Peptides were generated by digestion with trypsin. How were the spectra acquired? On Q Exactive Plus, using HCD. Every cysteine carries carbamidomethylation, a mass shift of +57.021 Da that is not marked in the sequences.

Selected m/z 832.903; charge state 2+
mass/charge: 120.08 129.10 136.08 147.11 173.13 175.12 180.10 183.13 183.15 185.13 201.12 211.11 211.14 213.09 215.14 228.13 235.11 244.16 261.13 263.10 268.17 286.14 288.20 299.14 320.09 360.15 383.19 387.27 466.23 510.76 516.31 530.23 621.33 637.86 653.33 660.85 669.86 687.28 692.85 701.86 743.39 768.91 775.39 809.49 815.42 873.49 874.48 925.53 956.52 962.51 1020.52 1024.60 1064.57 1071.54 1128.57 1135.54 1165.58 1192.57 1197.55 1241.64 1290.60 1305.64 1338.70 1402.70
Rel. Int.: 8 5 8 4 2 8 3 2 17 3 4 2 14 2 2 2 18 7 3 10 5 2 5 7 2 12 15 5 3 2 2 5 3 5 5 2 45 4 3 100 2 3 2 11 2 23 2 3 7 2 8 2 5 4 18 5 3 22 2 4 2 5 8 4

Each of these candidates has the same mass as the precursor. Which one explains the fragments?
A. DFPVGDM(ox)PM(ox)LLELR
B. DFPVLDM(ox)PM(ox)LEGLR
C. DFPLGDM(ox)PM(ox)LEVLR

Answer: C (DFPLGDM(ox)PM(ox)LEVLR).

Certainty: 99%
Peak annotations:
imm(F)	120.08
y1	175.12
int. PL-CO	183.15
int. PL	211.14
a2	235.11
int. M(ox)L	261.13
b2	263.10
int. PLG	268.17
int. LGD	286.14
y2	288.20
int. GDM(ox)	320.09
b3	360.15
int. PLGD	383.19
y3	387.27
y8++	510.76
y4	516.31
y11-CH4SO++	621.33
y11++	653.33
y12-CH4SO++	669.86
y12-H2O++	692.85
y12++	701.86
y13-CH4SO++	743.39
y13++	775.39
y7-CH4SO	809.49
y7	873.49
y8-CH4SO	956.52
y8	1020.52
y9-CH4SO	1071.54
y10-CH4SO	1128.57
y9	1135.54
y10	1192.57
y11	1305.64
y12-CH4SO	1338.70
y12	1402.70